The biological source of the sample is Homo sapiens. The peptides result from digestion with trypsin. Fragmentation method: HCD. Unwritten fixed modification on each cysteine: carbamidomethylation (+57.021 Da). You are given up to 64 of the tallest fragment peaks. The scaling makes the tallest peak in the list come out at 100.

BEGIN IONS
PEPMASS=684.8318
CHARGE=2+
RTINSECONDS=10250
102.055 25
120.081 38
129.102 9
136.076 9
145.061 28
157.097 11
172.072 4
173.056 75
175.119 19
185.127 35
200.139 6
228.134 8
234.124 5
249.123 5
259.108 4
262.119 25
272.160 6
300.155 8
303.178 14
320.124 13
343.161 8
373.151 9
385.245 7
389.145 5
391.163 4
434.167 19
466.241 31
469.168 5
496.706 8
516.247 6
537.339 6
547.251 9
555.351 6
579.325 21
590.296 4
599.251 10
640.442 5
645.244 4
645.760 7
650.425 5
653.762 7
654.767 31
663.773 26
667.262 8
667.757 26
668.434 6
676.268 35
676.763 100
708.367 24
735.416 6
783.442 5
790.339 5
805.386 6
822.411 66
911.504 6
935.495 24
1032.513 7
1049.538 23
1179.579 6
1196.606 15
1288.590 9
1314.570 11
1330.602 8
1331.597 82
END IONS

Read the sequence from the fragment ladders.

For the precursor at m/z 684.8318 in charge state 2+, the neutral mass is 1367.649 Da.

y series (read from the C-terminus; start 19.018, water plus a proton):
y1 175.119: +156.101 = R
y2 303.178: +128.059 = Q
y3 466.241: +163.063 = Y
y4 579.325: +113.084 = L/I
y5 708.367: +129.042 = E
y6 822.411: +114.044 = N
y7 935.495: +113.084 = L/I
y8 1049.538: +114.043 = N
y9 1196.606: +147.068 = F
Intact peptide (MH+) less the final y ion: 172.05 = a mass that would fit D + G

The b ladder begins at 1.007 (a proton) and is read from the N-terminus:
b ion 173.056: +172.049 = a mass that would fit D + G
b ion 320.124: +147.068 = F
b ion 434.167: +114.043 = N
b ion 547.251: +113.084 = L/I
b ion 790.339: +243.088 = a mass that would fit D + Q, or E + N, or G + W

The steps fix (172.049 Da)FNLNELYQR, where a mass stands for residues that they leave open. Each L may be isoleucine.

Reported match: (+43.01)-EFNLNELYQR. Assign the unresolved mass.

172.049: (+43.01)-E, 172.048 by calculation
Peptide mass: 1367.647 Da (calculated).

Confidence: 99%
Peak assignments:
175.119	y1 +R
303.178	y2 +Q
466.241	y3 +Y
579.325	y4 +L
708.367	y5 +E
822.411	y6 +N
935.495	y7 +L
1049.538	y8 +N
1196.606	y9 +F
173.056	b1 +(+43.01)-E
320.124	b2 +F
434.167	b3 +N
547.251	b4 +L
790.339	b6 +NE
805.386	y6-NH3
1032.513	y8-NH3
1179.579	y9-NH3
590.296	y9-NH3²⁺
145.061	a1
200.139	int(NL-CO)
228.134	int(NL)
234.124	int(FN-CO)
262.119	int(FN)
102.055	Imm-E
120.081	Imm-F
136.076	Imm-Y